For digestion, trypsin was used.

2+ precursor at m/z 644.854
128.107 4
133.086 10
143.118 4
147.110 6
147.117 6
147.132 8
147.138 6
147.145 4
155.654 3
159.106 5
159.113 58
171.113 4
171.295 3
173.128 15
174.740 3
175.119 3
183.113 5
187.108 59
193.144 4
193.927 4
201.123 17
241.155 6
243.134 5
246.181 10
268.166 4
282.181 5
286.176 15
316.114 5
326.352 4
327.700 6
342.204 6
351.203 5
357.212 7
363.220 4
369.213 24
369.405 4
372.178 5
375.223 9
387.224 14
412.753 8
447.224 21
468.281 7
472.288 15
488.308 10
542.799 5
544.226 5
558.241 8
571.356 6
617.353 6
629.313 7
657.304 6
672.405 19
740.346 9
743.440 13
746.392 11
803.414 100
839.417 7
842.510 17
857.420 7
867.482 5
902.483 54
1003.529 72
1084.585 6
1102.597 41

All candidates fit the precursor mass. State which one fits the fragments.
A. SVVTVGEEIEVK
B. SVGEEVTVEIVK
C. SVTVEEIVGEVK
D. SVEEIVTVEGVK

It is A, SVVTVGEEIEVK. The b and y ions that match come to 13 for A, 5 for B, 7 for C and 4 for D.

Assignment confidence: near certain
Peak identities:
- 147.110: y1
- 159.113: a2
- 173.128: int. VT-CO
- 183.113: int. VT-H2O
- 187.108: b2
- 201.123: int. VT
- 243.134: int. EI
- 246.181: y2
- 268.166: b3-H2O
- 286.176: b3
- 316.114: int. GEE
- 342.204: int. IEV
- 357.212: y3-H2O
- 369.213: b4-H2O
- 372.178: int. EEI
- 375.223: y3
- 387.224: b4
- 468.281: b5-H2O
- 488.308: y4
- 542.799: y10-H2O²⁺
- 617.353: y5
- 746.392: y6
- 803.414: y7
- 902.483: y8
- 1003.529: y9
- 1084.585: y10-H2O
- 1102.597: y10